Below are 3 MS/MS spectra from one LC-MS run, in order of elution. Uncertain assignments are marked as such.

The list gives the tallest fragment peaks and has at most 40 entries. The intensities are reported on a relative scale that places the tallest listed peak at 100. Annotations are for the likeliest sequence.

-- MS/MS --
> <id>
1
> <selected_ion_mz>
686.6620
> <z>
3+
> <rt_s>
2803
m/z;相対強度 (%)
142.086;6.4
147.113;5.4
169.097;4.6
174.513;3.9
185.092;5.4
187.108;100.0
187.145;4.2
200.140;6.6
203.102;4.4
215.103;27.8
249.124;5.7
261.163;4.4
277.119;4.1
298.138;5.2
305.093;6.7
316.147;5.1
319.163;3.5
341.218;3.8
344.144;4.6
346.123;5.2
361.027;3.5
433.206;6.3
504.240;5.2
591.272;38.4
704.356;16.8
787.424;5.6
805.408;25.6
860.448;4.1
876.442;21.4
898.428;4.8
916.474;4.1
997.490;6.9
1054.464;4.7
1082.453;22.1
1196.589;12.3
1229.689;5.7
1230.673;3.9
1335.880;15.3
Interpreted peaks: no assignments
Top hit: no confident match
Measured neutral mass: 2056.964 Da

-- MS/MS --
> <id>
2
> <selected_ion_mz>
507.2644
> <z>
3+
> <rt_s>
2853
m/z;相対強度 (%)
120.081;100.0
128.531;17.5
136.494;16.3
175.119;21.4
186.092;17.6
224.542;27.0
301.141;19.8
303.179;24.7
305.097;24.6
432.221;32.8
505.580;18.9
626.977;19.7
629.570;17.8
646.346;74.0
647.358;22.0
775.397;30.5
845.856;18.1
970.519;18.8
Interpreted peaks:
* 120.081 = immonium F
* 646.346 = y5+
* 432.221 = y3+
* 775.397 = y6+
* 303.179 = y2+
* 175.119 = y1+
Top hit: LFDQQLETIEQR [0.90]
Error: +2.3 ppm; Bond coverage: 5 of 11; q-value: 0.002; Measured neutral mass: 1518.771 Da; Order not shown by the fragments: L1-L6, T8-I9

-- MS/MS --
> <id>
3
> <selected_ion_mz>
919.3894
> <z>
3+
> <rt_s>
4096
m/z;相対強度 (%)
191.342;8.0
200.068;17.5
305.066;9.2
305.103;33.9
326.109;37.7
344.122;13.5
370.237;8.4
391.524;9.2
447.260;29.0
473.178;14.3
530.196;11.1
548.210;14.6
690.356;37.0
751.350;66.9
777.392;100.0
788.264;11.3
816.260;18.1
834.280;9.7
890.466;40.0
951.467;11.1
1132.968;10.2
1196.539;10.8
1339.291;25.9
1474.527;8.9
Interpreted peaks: no assignments
Top hit: unknown
Measured neutral mass: 2755.146 Da

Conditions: The sample material stems from Sordaria macrospora. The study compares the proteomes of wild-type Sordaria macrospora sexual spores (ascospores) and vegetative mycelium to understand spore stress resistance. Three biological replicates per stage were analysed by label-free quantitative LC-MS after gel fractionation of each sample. Experimental condition: genotype: wild type; medium: SWG medium. Proteins were proteolysed with trypsin. Mass spectrometer Q Exactive HF, fragmentation HCD.